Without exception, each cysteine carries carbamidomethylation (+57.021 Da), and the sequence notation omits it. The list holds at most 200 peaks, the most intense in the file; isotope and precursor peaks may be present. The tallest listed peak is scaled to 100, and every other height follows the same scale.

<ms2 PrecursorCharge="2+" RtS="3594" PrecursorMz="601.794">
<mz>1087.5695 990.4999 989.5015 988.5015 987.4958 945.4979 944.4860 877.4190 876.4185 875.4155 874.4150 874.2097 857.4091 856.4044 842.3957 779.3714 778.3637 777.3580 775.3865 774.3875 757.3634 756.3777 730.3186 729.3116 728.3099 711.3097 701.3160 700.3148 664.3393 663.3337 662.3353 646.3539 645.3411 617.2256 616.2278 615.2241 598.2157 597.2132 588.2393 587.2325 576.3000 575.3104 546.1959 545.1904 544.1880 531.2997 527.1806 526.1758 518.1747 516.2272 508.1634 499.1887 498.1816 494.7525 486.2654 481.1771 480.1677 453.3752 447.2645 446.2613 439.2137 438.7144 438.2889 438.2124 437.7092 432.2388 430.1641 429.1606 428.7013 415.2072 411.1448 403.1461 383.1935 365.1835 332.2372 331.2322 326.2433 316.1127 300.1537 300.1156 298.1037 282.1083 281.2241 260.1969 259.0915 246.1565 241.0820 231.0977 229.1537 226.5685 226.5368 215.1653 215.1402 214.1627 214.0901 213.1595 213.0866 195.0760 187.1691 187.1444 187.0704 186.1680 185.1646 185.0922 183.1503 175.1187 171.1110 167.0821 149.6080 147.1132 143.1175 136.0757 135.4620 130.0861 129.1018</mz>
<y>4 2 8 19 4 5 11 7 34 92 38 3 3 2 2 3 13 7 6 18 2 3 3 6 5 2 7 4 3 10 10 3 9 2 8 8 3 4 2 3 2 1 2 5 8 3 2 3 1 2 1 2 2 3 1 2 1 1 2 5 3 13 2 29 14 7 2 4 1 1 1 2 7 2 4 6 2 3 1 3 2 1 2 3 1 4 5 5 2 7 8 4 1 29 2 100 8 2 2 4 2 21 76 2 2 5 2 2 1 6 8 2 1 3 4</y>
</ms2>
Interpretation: EEGIENVWAR - probable
Mods: none | Chemical formula: C52H79N15O18 | Monoisotopic mass: 1201.5728 Da | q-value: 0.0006 | From protein: Alanine--glyoxylate aminotransferase family protein (CBS1_01050, A0ABX5QQ07) | Observed mass: 1201.573 Da | Residues whose order the peaks leave open: none
Peak identities:
774.3875	y6
944.4860	y8
645.3411	y5
432.2388	y3
775.3865	y6 13C
241.0820	b2-H2O
175.1187	y1
945.4979	y8 13C
231.0977	a2
246.1565	y2
531.2997	y4
756.3777	y6-H2O
316.1127	b3
298.1037	b3-H2O
757.3634	y6-NH3
415.2072	y3-NH3
259.0915	b2
Apparently also in the isolation window: IVIPDSEDALK/2 at m/z 600.33, with y1 147.1132, b2 213.1595, y2 260.1969, b3 326.2433, y3 331.2322, y4 446.2613, y6 662.3353, y7 777.3580, y8 874.4150, y9 987.4958

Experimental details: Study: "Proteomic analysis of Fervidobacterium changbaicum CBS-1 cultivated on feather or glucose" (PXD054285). Sample from Fervidobacterium changbaicum. The digestion used trypsin. Analysis was carried out on Orbitrap Exploris 480.